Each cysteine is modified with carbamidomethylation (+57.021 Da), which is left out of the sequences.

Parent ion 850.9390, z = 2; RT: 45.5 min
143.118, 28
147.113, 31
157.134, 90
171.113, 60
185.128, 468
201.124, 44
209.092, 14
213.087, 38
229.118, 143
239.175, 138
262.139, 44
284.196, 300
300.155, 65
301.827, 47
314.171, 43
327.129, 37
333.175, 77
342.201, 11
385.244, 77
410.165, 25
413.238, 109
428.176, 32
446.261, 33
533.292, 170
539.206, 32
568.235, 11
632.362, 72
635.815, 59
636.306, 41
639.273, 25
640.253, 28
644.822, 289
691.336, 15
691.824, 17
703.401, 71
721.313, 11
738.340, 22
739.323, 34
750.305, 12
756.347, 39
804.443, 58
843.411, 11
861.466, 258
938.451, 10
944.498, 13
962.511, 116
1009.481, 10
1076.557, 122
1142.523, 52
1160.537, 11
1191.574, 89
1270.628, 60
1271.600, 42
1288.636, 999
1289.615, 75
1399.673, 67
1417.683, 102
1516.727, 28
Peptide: IAVEPDNTGTAVSLADK [firm, 99%]
Calculated monoisotopic mass: 1699.8628 Da; Precursor mass error: +0.4 ppm; Share of listed intensity explained: 86%; Backbone bonds with an ion: 15 of 16; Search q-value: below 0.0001; Organism: Sordaria macrospora; Observed mass: 1699.863 Da
Peak identities: 147.113: y1, 262.139: y2, 333.175: y3, 446.261: y4, 533.292: y5, 632.362: y6, 703.401: y7, 804.443: y8, 861.466: y9, 962.511: y10, 1076.557: y11, 1191.574: y12, 1288.636: y13, 644.822: y13 2+, 1417.683: y14, 185.128: b2, 284.196: b3, 413.238: b4, 944.498: y10-H2O, 1270.628: y13-H2O, 1271.600: y13-NH3, 635.815: y13-H2O 2+, 636.306: y13-NH3 2+, 1399.673: y14-H2O, 157.134: a2, 385.244: a4, 143.118: AV-CO internal, 171.113: AV internal, 201.124: SL internal, 213.087: PD internal, 229.118: VE internal, 300.155: AVE internal, 327.129: PDN internal, 428.176: PDNT internal

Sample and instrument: Species sampled: Sordaria macrospora. Sample details: strain: R19027 (wild type); genotype: wild type; genome: PRJNA391581; material: mycelium; time: 7 days; medium: BMM liquid medium; method: trypsin digestion, pH 8. Proteins were subjected to digestion with trypsin.